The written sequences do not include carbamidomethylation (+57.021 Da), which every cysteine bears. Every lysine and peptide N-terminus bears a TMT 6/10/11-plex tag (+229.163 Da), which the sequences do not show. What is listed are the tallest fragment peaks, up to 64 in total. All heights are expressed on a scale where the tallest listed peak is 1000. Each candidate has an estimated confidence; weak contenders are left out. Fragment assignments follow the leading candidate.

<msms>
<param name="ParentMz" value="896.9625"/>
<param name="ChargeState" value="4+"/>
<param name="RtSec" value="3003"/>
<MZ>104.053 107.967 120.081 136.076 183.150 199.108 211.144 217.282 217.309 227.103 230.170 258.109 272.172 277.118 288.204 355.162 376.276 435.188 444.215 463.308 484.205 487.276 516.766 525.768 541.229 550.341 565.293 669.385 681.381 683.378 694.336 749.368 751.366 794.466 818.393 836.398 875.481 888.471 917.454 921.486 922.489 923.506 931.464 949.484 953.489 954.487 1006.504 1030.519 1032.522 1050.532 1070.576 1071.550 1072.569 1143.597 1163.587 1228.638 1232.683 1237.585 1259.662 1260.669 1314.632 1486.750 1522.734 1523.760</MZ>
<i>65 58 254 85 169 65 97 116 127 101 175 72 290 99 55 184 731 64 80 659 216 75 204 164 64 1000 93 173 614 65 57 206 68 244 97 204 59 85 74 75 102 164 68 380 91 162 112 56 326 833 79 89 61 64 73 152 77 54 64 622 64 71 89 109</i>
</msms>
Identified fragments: 104.053 [immonium M], 120.081 [immonium F], 183.150 [int PL-CO], 199.108 [int TP], 211.144 [int PL], 227.103 [int PE], 230.170 [cleaved tag], 258.109 [int EQ], 277.118 [int FE], 355.162 [int PEQ], 376.276 [y1], 435.188 [int GTFE], 463.308 [y2], 484.205 [int PEQE], 487.276 [b2], 541.229 [int PEQEG], 550.341 [y3], 681.381 [y4], 749.368 [b4], 794.466 [y5], 818.393 [b5-H2O], 836.398 [b5], 921.486 [y16²⁺], 923.506 [y6], 949.484 [b6], 1032.522 [b7-H2O], 1050.532 [b7], 1070.576 [y7], 1228.638 [y9], 1260.669 [b9]
Plausible peptides: {"EQFDSLTPLPEQEGPTTGTVGTFELMSSK": "99%"}
Modified residues: only the fixed ones; Chemical formula: C152[13C]8H252N34[15N]2O54S; Monoisotopic mass: 3583.8009 Da; Precursor mass error: +5.6 ppm; Share of listed intensity explained: 71%; Bond coverage: 15 of 28; Protein match: Rap guanine nucleotide exchange factor 4 (Rapgef4, Q9Z1C7); Location: 171-199; Species: Rattus norvegicus; Observed mass: 3583.821 Da

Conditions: Source organism: Rattus norvegicus. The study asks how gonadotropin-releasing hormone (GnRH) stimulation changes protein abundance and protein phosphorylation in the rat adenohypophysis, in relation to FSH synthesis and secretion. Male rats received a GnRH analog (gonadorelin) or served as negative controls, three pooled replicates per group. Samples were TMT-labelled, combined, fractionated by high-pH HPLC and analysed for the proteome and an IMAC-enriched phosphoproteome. The sample: material: adenohypophysis; multiplexed conditions: negative control and GnRH (gonadorelin) treated. Enzyme used for proteolysis: trypsin. Mass spectrometer: Q Exactive HF. Fragmentation method: HCD.